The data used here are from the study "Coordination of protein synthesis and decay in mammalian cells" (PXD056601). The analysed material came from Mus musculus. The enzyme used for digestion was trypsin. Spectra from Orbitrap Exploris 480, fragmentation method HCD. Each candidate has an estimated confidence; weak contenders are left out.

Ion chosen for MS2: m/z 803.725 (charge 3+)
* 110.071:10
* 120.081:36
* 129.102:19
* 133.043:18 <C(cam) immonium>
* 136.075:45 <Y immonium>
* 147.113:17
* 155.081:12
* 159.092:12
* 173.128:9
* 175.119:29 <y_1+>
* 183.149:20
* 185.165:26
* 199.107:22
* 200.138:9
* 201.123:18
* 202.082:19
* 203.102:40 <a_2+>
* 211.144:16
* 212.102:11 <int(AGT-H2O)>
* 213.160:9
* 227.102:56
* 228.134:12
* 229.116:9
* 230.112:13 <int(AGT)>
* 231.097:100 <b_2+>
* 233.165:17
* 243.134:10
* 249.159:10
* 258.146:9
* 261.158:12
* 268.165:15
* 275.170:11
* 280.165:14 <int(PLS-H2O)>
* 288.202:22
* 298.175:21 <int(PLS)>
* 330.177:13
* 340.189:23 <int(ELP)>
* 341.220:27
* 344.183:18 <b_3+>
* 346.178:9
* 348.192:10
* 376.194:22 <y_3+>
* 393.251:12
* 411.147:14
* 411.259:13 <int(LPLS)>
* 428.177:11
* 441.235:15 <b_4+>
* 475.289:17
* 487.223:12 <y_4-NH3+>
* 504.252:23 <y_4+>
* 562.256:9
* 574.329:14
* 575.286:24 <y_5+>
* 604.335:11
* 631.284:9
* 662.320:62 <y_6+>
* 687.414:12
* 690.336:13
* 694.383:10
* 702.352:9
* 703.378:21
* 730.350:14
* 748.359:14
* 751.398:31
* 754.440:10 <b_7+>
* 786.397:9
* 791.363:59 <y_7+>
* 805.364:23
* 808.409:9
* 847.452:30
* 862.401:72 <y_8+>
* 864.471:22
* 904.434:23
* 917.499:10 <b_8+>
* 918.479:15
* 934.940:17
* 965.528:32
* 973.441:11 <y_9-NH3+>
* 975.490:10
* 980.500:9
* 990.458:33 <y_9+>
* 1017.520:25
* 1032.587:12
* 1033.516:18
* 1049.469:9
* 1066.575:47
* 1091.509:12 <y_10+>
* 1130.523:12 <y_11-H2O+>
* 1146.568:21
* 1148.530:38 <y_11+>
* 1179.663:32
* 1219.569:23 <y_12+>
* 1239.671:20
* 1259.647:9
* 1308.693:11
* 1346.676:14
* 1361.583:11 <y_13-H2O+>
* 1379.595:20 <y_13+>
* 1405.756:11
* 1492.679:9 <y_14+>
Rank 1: TELPLSLYLC[+57.0215]AGTQAESAQSNR
Assignment confidence: 0.99
Other contenders: nothing close
Formula: C101H165N29O37S | Theoretical neutral mass: 2408.1642 Da | Matched intensity: 42% | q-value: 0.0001 | From protein: Glutamate-rich WD repeat-containing protein 1 (Grwd1, Q810D6) | Measured neutral mass: 2408.153 Da | Order not fixed by the main ion series: T1-E2, L5-L7, S20-N21
Another precursor seems to contribute: LFSLELVDESGEIR (2+, m/z 803.92): b_2+ 261.158, y_2+ 288.202, b_3+ 348.192, y_7+ 805.364, y_8+ 904.434, y_9+ 1017.520, y_10+ 1146.568, y_11+ 1259.647, y_12+ 1346.676